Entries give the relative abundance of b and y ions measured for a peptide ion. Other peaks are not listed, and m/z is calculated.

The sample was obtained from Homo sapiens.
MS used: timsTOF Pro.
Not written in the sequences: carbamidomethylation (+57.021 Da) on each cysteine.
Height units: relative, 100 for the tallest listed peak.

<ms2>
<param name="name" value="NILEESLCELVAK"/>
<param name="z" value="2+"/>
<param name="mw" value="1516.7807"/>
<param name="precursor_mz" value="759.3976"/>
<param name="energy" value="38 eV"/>
<mz>317.218 341.218 470.261 559.345 686.336 719.376 832.460 919.492 1048.534 1088.493 1177.577 1290.661</mz>
<int>72 65 96 29 97 78 100 58 72 52 75 55</int>
<ann>"y3" "b3" "b4" "y5" "b6" "y6" "y7" "y8" "y9" "b9" "y10" "y11"</ann>
</ms2>

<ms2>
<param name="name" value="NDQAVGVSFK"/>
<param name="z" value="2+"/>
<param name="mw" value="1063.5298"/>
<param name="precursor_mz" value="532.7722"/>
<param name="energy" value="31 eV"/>
<mz>230.077 358.136 381.213 429.173 480.282 537.303 636.372 707.409 835.467</mz>
<int>99 100 7 60 69 61 70 55 62</int>
<ann>"b2" "b3" "y3" "b4" "y4" "y5" "y6" "y7" "y8"</ann>
</ms2>

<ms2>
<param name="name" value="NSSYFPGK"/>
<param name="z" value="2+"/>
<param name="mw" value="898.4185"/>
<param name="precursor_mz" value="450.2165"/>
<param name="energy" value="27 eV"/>
<mz>202.082 289.114 301.187 448.255 611.319 698.351 785.383</mz>
<int>73 67 100 54 33 33 60</int>
<ann>"b2" "b3" "y3" "y4" "y5" "y6" "y7"</ann>
</ms2>

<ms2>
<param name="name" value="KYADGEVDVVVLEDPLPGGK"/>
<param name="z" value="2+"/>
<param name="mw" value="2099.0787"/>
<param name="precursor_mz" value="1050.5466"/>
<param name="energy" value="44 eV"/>
<mz>358.208 471.293 478.230 568.345 683.372 925.499 977.457 1024.567 1123.636 1337.731</mz>
<int>77 47 74 77 61 39 34 62 100 49</int>
<ann>"y4" "y5" "b4" "y6" "y7" "y9" "b9" "y10" "y11" "y13"</ann>
</ms2>

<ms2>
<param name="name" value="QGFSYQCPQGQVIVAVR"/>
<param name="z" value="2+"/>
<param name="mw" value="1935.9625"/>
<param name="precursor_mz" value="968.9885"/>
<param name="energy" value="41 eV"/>
<mz>274.187 333.156 345.224 420.188 444.293 557.377 583.251 656.445 711.310 784.504 841.525 871.340 968.393 969.584 1066.637 1096.452 1153.473 1226.667 1354.726 1380.600 1493.684 1517.789 1592.753 1604.821</mz>
<int>52 35 96 56 64 59 63 42 68 51 59 88 49 10 100 40 36 89 65 54 12 41 6 16</int>
<ann>"y2" "b3" "y3" "b4" "y4" "y5" "b5" "y6" "b6" "y7" "y8" "b7" "b8" "y9" "y10" "b9" "b10" "y11" "y12" "b12" "b13" "y13" "b14" "y14"</ann>
</ms2>

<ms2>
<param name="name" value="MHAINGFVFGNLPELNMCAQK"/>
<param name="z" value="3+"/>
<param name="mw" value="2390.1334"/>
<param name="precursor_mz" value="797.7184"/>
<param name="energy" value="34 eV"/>
<mz>346.208 386.184 509.252 545.755 567.271 602.297 624.292 651.327 771.361 870.429 943.458 993.449 1017.497 1090.502 1188.562</mz>
<int>24 100 27 82 65 43 60 38 48 27 61 29 42 43 39</int>
<ann>"y3" "b7++" "b9++" "y9++" "b5" "y10++" "b6" "b12++" "b7" "b8" "b17++" "y8" "b9" "y9" "b11"</ann>
</ms2>

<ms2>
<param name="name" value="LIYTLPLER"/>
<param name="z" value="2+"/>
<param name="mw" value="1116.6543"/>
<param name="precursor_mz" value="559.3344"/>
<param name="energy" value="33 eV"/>
<mz>390.239 514.298 627.382 728.430 891.493 1004.578</mz>
<int>51 64 38 64 100 25</int>
<ann>"b3" "y4" "y5" "y6" "y7" "y8"</ann>
</ms2>